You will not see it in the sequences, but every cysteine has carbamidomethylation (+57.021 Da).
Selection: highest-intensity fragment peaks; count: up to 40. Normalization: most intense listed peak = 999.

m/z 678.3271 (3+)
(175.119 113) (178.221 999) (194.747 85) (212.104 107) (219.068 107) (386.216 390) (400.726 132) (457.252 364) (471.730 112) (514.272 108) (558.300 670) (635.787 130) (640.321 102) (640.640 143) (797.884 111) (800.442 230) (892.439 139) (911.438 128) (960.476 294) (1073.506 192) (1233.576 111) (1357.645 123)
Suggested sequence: NPIDHVSFYCK[+114.0429]TAPNR
Posterior probability: 0.99
Elemental formula: C88H133N27O27S
Theoretical neutral mass: 2031.9585 Da
Intensity explained: 61%
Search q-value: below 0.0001
Protein: Deoxynucleoside triphosphate triphosphohydrolase SAMHD1 (SAMHD1, Q9Y3Z3)
Observed mass: 2031.959 Da
Assigned peaks:
- 175.119: y1
- 386.216: y3
- 457.252: y4
- 558.300: y5
- 800.442: y6
- 400.726: y6(2+)
- 960.476: y7
- 1357.645: y10
- 911.438: y14(2+)
- 212.104: b2
- 1073.506: b9
- 471.730: y7-18(2+)
- 892.439: b8-18

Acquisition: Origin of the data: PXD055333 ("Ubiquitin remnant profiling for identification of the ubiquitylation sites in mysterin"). The origin of the sample is Homo sapiens. Sample details: strain: HEK293T; material: cells; genotype: mysterin RING finger mutant (H4014N) overexpression; extract: K-ε-GG ubiquitin remnant peptide enrichment. Protein cleavage by trypsin. Instrument and fragmentation method: Orbitrap Fusion Lumos, HCD.